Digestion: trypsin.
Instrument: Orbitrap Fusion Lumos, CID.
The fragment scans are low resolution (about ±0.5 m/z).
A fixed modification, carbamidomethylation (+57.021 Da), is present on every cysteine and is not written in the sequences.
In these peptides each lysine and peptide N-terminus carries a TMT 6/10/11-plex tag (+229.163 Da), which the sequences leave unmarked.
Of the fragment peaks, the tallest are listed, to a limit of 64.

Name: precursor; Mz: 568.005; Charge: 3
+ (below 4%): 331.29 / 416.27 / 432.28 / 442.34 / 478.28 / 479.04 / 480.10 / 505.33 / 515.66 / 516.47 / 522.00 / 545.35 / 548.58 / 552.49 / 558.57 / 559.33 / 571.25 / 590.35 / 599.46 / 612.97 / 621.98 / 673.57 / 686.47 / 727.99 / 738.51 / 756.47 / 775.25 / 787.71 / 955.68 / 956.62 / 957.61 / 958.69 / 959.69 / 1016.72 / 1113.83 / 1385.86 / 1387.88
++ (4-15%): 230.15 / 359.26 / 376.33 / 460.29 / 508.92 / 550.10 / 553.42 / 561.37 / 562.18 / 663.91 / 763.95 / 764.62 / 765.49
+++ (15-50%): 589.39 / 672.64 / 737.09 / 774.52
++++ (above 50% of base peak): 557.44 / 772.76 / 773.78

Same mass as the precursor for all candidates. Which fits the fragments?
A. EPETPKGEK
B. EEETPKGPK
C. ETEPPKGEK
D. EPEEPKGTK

Answer C: ETEPPKGEK.

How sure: 0.99
Labelled peaks:
mz,ion
331.29,a1
359.26,b1
376.33,y1
460.29,b2
505.33,y2
508.92,y5 2+
545.35,y3-NH3
557.44,y6 2+
561.37,a3
589.39,b3
599.46,b7 2+
612.97,y7-H2O 2+
621.98,y7 2+
663.91,b8 2+
672.64,y8 2+
686.47,b4
765.49,b5-H2O
1016.72,y5
1113.83,y6